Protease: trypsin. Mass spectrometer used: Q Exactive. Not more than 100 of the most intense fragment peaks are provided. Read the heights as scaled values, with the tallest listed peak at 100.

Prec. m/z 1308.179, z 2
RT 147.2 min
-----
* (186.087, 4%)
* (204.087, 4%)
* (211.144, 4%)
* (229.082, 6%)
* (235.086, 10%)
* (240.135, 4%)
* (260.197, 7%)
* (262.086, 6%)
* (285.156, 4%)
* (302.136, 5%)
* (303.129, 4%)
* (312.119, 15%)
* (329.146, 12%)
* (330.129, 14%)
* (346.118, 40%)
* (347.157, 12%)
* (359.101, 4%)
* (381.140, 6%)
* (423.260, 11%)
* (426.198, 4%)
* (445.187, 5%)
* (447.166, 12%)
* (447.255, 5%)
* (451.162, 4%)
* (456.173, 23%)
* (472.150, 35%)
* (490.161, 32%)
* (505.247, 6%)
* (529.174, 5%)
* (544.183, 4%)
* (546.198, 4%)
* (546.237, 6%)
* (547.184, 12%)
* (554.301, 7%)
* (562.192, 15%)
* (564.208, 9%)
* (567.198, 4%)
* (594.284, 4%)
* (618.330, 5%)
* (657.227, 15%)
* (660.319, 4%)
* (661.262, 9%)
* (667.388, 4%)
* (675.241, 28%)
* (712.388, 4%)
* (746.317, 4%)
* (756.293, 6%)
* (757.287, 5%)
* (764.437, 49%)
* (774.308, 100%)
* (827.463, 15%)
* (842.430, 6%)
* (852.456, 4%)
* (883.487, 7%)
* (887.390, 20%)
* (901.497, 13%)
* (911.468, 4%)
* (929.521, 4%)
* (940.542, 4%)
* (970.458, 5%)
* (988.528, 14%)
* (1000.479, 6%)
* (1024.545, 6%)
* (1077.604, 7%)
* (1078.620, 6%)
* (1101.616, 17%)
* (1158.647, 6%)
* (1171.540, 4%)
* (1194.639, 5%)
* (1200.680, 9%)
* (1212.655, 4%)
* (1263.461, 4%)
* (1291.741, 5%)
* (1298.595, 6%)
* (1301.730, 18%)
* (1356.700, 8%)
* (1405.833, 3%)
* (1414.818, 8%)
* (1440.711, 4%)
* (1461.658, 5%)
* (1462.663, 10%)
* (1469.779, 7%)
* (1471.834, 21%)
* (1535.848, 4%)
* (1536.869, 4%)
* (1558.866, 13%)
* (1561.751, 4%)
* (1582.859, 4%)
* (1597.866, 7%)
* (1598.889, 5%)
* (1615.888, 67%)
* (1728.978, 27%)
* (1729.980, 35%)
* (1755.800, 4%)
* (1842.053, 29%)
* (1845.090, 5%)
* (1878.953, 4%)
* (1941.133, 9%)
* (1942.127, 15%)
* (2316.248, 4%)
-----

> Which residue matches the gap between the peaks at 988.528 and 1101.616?
The gap amounts to 113.088; the matching residue is leucine or isoleucine (L/I) at residue mass 113.084.

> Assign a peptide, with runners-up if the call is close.
[+42.0106]-ADTC[+57.0215]GQVLLGSGLTVLSHPLMYIK
Estimated confidence: high, 99%
Could also be: none close

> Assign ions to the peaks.
260.20 y2+ +IK
423.26 y3+ +Y
554.30 y4+ +M
667.39 y5+ +L
764.44 y6+ +P
901.50 y7+ +H
988.53 y8+ +S
1101.62 y9+ +L
1200.68 y10+ +V
1301.73 y11+ +T
1414.82 y12+ +L
1471.83 y13+ +G
1558.87 y14+ +S
1615.89 y15+ +G
1728.98 y16+ +L
1842.05 y17+ +L
1941.13 y18+ +V
229.08 b2+ +[+42.0106]-AD
330.13 b3+ +T
490.16 b4+ +C[+57.0215]
547.18 b5+ +G
675.24 b6+ +Q
774.31 b7+ +V
887.39 b8+ +L
1000.48 b9+ +L
1597.87 y15-H2O+
312.12 b3-H2O+
472.15 b4-H2O+
529.17 b5-H2O+
657.23 b6-H2O+
756.29 b7-H2O+
757.29 b7-NH3+
302.14 a3+
746.32 a7+
186.09 int(GQ)
211.14 int(PL)
262.09 int(TC[+57.0215])
285.16 int(GQV)
346.12 int(C[+57.0215]GQ)
445.19 int(C[+57.0215]GQV)
447.17 int(TC[+57.0215]GQ)
505.25 int(PLMY)
618.33 int(PLMYI)
1729.98 y16+ isotope
1942.13 y18+ isotope
Apparently also in the isolation window: WLPAGEALLQMITIHLPSPVTAQK, charge 2, m/z 1307.73; its peaks: y4+ 447.26, y8+ 827.46, y9+ 940.54, y10+ 1077.60, y12+ 1291.74